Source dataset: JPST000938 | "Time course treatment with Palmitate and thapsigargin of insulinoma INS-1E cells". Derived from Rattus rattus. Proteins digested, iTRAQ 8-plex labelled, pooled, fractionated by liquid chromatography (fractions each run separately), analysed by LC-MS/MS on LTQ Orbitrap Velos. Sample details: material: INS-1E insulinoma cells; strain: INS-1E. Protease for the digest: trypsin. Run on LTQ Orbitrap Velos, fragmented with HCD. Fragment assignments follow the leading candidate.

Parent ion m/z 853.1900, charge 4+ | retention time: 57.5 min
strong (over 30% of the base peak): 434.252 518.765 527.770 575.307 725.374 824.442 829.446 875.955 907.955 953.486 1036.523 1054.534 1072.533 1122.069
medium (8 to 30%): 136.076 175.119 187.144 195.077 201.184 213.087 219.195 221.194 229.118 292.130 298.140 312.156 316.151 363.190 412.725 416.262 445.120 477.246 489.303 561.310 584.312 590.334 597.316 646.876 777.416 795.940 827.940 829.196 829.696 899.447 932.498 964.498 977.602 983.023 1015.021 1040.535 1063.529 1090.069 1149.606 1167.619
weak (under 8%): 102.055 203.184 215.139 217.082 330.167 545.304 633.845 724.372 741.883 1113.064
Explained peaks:
175.119  y1
416.262  y3
545.304  y4
977.602  y5
489.303  y5^2
590.334  y7^2
646.876  y8^2
777.416  y10^2
827.940  y11^2
907.955  y12^2
964.498  y13^2
1015.021  y14^2
1072.533  y15^2
1122.069  y16^2
434.252  b1
597.316  b2
725.374  b3
824.442  b4
953.486  b5
1054.534  b6
1167.619  b7
795.940  y11-CH4SO^2
875.955  y12-CH4SO^2
899.447  y12-NH3^2
932.498  y13-CH4SO^2
983.023  y14-CH4SO^2
1040.535  y15-CH4SO^2
1063.529  y15-H2O^2
1090.069  y16-CH4SO^2
1113.064  y16-H2O^2
1036.523  b6-H2O
1149.606  b7-H2O
187.144  int TI-CO
215.139  int TI
217.082  int DT
229.118  int VE
292.130  int YQ
298.140  int VDT-H2O
312.156  int VET-H2O
316.151  int VDT
330.167  int VET
102.055  Imm-E
136.076  Imm-Y
Top hit: [+304.2054]-EYQVETIVDTLC[+57.0215]TNM[+15.9949]LSDK[+304.2054]EQLR (confidence 0.99)
Molecular formula: C131[13C]14H241N37[15N]2O50S2 | Monoisotopic mass: 3408.7366 Da | Explained intensity: 69% | Cleavages seen: 19 of 22 | Protein: Cullin-associated NEDD8-dissociated protein 1 (Cand1, P97536) | Location: 81-103 | Order not shown by the fragments: N14-M15, S17-D18, Q21-L22